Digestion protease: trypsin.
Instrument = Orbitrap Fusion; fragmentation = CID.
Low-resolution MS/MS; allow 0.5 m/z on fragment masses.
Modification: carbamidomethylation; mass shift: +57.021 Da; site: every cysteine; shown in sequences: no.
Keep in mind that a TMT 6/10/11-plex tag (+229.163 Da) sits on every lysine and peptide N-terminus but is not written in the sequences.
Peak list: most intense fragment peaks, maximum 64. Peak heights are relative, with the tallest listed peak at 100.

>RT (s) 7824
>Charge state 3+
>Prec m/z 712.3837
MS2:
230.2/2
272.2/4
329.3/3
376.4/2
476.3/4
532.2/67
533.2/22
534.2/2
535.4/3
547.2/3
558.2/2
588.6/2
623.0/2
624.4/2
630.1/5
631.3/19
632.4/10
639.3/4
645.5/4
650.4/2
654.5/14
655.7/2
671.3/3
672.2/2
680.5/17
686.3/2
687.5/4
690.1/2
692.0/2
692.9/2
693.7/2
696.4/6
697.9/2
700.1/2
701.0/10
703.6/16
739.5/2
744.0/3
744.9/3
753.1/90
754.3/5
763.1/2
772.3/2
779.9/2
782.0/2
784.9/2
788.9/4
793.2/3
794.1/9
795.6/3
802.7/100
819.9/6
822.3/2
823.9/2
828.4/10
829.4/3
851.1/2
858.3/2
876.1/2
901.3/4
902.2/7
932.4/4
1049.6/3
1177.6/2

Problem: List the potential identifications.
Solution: NVDITEFQTNLVPYPR - very high, 99%

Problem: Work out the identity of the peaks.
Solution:
ion	m/z
y2	272.2
y4	532.2
y4 M+1	533.2
y5	631.3
y5 M+1	632.4
b9^2	639.3
b4	671.3
b10^2	696.4
b11^2	753.1
b12^2	802.7
b13^2	851.1
b6	901.3
b14^2	932.4